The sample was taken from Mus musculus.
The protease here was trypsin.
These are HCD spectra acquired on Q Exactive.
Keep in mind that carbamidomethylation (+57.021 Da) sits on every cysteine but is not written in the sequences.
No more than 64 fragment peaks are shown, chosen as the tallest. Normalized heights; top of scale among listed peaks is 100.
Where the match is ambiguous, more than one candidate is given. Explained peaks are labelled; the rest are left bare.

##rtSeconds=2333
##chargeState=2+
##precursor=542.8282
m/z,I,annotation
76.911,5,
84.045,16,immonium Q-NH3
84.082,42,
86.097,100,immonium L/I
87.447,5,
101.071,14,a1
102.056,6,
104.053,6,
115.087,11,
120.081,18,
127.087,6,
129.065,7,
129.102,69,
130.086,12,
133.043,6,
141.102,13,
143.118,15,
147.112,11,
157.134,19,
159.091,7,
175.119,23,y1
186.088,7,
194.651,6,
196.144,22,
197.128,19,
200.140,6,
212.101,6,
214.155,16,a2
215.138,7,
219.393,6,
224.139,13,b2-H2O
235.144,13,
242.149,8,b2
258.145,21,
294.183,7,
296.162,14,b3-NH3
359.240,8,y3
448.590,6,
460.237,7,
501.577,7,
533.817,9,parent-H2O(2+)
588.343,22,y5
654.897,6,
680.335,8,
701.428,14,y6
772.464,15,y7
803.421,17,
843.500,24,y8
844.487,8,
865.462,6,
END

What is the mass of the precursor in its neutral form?
1083.642 Da. Working: subtract the proton mass 1.00728 from the m/z, then multiply by 2.

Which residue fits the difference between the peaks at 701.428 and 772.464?
The spacing comes out at 71.036. That corresponds to alanine (A), residue mass 71.037.

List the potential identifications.
1. QLAALTQAIR (firm)

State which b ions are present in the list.
b2.